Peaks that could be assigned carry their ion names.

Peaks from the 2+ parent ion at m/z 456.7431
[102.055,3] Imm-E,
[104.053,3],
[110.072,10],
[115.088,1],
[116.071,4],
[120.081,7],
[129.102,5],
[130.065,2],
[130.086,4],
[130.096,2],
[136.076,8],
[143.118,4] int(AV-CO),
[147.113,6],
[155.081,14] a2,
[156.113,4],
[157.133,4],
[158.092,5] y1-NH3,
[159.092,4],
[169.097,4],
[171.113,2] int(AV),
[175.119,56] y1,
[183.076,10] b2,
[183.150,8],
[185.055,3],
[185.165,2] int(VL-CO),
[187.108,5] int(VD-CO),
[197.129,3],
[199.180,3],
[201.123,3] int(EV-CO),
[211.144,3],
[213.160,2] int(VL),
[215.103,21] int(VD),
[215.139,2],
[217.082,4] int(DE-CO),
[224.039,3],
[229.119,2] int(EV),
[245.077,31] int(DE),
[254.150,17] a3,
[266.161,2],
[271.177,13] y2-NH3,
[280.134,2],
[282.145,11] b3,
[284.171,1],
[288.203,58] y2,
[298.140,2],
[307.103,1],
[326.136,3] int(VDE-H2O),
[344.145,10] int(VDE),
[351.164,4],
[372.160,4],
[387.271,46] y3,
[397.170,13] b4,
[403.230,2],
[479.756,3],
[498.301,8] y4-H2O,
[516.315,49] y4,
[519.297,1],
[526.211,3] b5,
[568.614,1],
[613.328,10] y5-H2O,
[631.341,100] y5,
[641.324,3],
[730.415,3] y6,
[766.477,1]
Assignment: [-17.0265]-QAVDEVLR - 0.99
Modified residues: cyclisation to pyroglutamate on the N-terminus
Elemental formula: C39H65N11O14
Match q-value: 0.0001
Protein's organism: Bacillus subtilis

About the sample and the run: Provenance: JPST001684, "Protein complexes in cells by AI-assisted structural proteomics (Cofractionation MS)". This sample is of Bacillus subtilis subsp. subtilis str. 168 origin. Recorded for this sample: strain: 168. The digest was prepared with trypsin. Note that the instrument was Q Exactive.